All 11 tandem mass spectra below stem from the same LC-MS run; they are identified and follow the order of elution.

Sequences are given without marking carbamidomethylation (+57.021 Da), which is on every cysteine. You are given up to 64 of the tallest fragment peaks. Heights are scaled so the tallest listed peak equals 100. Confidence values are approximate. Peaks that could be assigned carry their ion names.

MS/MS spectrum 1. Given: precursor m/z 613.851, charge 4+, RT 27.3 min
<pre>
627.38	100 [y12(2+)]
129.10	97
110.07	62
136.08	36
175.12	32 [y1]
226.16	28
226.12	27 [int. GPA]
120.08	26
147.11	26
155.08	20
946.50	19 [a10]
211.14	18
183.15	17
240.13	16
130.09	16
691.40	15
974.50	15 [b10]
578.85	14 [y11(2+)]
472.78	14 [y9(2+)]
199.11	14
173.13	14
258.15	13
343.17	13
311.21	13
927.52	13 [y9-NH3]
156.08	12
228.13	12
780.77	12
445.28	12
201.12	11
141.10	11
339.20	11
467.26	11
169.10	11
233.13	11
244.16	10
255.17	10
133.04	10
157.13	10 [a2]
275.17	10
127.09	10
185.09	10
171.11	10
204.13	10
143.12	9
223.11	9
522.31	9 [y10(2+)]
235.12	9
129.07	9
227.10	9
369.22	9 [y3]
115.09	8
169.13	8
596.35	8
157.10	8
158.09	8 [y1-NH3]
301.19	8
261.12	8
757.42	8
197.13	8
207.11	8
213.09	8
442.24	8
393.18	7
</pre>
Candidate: LAEARASTSSPKPLVPRPGPAPPR (high)

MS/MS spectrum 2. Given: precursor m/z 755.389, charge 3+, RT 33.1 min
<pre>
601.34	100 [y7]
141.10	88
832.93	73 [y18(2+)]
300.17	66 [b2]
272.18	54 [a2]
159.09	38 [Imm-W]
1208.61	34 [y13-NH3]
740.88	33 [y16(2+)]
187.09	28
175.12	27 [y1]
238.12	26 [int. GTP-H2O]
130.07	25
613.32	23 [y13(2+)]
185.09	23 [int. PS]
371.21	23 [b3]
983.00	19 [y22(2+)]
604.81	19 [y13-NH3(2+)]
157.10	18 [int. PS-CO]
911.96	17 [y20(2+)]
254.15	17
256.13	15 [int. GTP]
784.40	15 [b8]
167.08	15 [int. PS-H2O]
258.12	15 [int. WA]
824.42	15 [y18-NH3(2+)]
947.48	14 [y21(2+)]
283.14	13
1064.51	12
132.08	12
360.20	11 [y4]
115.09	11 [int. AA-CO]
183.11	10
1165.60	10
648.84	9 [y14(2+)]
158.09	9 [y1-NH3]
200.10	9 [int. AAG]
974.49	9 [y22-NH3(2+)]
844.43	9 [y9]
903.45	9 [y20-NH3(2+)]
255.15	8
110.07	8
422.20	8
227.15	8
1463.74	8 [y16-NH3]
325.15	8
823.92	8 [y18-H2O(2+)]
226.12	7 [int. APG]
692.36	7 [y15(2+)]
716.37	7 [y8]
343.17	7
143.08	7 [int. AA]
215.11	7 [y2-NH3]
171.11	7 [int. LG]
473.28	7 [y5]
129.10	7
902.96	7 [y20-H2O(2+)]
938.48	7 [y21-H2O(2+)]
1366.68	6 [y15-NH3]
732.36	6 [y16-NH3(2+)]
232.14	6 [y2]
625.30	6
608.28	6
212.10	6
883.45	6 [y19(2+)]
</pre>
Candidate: LWAAGTPSPSAPGARQDGALGAGR (very high)

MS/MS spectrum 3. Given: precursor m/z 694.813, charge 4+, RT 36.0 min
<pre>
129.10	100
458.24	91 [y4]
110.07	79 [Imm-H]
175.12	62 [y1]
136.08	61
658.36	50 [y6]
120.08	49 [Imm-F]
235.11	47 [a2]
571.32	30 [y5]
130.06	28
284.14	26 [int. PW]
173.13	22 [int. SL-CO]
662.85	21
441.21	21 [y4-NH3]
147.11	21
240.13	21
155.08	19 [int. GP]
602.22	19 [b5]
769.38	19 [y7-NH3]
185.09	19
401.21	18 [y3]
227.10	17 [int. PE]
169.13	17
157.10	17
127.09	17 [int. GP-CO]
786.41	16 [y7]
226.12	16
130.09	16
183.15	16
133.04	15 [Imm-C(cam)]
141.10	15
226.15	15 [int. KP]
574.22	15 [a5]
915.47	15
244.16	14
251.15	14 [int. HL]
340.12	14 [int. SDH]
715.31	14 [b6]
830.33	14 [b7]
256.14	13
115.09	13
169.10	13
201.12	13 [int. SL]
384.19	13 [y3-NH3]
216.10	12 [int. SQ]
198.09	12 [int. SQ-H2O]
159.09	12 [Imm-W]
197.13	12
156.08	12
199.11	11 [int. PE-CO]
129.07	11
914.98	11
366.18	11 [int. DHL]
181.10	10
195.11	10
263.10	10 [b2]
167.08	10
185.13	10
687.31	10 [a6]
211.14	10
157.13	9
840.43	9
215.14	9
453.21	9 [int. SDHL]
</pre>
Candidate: DFSDHLDSGCSQKPWTEQSLGPER (high)

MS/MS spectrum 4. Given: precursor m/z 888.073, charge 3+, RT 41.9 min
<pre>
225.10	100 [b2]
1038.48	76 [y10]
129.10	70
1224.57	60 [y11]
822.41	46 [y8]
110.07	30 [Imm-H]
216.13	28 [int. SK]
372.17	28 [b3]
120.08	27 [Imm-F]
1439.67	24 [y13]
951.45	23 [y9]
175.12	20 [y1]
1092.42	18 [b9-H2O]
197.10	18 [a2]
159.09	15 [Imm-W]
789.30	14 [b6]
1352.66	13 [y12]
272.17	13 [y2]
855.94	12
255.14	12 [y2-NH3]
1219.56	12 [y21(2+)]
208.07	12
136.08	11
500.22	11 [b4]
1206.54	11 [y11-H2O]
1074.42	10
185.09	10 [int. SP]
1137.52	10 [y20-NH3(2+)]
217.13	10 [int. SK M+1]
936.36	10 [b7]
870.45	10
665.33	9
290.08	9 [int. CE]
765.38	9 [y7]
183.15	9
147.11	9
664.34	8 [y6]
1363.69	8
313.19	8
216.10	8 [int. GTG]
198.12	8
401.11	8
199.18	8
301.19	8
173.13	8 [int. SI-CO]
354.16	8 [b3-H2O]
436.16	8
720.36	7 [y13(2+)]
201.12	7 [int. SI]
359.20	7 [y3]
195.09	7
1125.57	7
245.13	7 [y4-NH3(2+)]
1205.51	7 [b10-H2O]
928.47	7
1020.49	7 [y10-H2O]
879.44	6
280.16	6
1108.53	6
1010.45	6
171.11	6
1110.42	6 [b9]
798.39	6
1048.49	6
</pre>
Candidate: SHFQCEFSSISKWSEGTGTFSPR (very high)

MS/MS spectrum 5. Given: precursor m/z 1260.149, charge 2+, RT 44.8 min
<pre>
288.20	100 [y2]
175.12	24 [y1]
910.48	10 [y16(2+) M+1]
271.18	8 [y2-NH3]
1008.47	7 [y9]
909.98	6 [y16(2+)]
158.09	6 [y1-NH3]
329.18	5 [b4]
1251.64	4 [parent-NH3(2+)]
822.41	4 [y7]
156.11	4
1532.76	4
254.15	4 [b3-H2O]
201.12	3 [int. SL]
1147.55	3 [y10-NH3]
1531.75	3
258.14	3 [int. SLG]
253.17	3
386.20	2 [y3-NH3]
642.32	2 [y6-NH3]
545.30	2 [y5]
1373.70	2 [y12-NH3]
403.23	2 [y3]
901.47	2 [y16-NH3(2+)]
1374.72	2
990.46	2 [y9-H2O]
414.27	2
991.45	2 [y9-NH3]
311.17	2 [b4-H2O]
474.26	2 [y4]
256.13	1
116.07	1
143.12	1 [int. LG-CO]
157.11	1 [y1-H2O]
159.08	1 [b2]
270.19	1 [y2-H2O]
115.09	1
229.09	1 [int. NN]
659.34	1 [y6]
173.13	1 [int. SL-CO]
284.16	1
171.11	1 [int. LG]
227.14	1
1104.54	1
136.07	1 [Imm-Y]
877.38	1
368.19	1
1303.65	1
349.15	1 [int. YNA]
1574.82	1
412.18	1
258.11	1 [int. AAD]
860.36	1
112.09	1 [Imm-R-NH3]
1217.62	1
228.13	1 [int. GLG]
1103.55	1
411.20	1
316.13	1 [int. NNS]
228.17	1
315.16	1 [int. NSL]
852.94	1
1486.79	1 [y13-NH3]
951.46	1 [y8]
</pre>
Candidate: ASLGLGSDNNSLLLRGEYNAADLR (very high)

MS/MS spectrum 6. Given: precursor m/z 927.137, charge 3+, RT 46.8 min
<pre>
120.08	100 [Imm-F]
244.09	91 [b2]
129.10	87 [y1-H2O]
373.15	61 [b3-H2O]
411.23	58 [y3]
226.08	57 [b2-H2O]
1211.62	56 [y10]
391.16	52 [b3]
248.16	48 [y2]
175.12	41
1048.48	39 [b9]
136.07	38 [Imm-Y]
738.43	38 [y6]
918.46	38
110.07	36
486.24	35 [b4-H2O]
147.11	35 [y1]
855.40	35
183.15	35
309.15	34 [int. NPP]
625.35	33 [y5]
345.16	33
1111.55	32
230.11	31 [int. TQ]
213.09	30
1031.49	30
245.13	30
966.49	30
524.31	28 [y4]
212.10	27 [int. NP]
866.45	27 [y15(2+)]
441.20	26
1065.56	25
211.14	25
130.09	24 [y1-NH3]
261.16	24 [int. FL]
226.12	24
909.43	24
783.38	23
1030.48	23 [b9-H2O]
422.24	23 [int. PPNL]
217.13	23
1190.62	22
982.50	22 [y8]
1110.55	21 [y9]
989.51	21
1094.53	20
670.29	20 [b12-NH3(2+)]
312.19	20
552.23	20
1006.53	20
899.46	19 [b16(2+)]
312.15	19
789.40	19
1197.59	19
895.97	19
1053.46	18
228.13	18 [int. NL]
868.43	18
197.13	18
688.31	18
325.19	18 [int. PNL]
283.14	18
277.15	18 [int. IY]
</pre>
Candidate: ENFLMGKNNPPNLVTQEDLTIYTK (very high)

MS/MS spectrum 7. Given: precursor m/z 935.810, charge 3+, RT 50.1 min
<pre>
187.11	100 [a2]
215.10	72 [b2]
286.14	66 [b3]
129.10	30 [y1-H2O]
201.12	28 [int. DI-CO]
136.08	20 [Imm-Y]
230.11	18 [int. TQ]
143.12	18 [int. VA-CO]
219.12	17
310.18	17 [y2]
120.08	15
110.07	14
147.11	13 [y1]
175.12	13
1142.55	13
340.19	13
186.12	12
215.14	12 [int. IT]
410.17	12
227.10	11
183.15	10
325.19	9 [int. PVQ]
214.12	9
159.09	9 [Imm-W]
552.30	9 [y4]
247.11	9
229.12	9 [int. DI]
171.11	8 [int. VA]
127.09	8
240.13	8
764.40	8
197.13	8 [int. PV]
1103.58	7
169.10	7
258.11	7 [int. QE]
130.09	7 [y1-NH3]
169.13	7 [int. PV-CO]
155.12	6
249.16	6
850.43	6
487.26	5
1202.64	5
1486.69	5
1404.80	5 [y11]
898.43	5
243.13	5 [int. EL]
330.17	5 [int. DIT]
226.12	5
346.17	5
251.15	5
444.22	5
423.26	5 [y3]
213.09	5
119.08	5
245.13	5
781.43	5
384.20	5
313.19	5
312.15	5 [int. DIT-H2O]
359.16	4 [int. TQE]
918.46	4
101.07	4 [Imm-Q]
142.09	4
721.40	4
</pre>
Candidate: DVAVDITQEDWELMRPVQKELYK (high)

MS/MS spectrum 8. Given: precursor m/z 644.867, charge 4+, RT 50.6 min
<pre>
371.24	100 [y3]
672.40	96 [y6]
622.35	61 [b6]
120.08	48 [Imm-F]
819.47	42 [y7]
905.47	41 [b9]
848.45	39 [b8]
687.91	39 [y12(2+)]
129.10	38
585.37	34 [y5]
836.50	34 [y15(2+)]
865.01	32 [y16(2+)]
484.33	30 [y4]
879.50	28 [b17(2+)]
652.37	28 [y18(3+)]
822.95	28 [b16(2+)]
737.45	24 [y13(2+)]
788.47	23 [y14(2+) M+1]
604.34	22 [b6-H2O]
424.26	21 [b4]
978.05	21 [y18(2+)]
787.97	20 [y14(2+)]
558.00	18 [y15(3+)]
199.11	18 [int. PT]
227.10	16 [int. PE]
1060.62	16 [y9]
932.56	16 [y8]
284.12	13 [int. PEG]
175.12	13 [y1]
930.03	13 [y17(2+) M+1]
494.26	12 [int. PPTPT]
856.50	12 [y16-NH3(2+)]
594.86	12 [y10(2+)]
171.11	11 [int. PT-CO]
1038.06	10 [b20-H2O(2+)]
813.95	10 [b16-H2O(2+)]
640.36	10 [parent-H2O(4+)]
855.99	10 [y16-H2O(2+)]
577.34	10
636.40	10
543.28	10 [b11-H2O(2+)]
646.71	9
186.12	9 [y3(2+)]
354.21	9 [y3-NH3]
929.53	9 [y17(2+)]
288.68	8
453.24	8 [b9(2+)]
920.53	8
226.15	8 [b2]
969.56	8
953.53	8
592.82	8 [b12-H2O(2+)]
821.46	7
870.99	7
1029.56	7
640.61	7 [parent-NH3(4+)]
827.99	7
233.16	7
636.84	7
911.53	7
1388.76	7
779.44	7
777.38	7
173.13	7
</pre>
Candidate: KPPTPTPEGPTVSVKQLFSTLPVR (very high)

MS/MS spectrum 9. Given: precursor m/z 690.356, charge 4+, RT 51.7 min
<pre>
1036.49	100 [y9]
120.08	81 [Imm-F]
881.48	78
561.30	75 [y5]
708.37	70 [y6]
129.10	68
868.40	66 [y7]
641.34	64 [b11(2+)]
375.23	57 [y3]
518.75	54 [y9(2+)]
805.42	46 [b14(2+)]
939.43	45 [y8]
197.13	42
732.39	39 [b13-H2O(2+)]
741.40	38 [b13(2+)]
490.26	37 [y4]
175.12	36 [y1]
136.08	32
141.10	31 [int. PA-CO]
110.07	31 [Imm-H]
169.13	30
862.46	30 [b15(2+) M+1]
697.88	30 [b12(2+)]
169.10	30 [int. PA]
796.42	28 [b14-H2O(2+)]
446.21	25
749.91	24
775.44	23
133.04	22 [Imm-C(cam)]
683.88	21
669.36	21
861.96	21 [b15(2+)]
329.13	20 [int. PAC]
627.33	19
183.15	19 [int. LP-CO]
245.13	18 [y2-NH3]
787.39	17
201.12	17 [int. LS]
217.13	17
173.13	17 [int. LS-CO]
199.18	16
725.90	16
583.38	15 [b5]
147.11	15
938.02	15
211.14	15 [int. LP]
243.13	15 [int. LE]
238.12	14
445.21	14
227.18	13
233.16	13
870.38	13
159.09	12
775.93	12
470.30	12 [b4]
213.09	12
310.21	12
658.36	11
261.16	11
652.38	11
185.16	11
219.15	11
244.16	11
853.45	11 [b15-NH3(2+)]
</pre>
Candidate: KLEVLSLSHNCLSQLPACFADLSR (very high)

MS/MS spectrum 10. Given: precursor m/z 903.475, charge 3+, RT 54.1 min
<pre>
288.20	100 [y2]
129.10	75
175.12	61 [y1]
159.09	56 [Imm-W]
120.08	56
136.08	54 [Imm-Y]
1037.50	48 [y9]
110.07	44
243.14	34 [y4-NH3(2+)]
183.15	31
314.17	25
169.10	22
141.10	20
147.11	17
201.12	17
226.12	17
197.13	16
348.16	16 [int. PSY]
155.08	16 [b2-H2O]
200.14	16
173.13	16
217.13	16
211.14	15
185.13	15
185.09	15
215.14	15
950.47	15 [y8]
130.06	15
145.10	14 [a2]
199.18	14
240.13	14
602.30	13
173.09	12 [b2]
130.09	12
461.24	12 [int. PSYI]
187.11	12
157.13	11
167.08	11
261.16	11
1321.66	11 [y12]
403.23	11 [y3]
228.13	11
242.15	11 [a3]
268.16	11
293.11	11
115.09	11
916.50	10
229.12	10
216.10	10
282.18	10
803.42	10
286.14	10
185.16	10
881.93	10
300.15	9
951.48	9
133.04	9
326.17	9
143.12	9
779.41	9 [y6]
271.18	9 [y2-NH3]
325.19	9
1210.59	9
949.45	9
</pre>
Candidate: TAPSYIKDVIIWGNISGNNYVDLR (high)

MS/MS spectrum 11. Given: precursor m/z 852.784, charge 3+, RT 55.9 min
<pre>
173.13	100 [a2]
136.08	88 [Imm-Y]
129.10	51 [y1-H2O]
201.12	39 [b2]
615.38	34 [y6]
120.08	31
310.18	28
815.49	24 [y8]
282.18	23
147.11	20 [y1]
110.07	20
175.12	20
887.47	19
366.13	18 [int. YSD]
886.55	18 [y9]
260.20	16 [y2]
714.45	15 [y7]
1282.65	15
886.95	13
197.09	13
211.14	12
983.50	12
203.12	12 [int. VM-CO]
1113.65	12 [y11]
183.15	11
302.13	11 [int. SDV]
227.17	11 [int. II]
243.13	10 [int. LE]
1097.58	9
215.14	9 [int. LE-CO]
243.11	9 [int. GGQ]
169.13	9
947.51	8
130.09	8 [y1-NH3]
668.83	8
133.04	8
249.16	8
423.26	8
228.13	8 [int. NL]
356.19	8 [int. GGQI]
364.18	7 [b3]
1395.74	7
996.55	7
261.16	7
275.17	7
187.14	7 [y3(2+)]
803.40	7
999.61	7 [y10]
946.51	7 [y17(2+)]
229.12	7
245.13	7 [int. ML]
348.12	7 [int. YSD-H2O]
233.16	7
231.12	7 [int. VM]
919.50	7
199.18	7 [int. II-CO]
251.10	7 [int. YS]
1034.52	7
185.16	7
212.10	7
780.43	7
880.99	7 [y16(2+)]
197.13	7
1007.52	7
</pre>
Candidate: SLYSDVMLENYKNLATVGGQIIK (very high)

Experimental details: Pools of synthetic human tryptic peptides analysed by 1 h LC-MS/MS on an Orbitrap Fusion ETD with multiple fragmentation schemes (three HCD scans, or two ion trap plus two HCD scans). Recorded for this sample: run type: standard. Peptide fragmentation: HCD. No biological sample was used; the peptides were synthesised.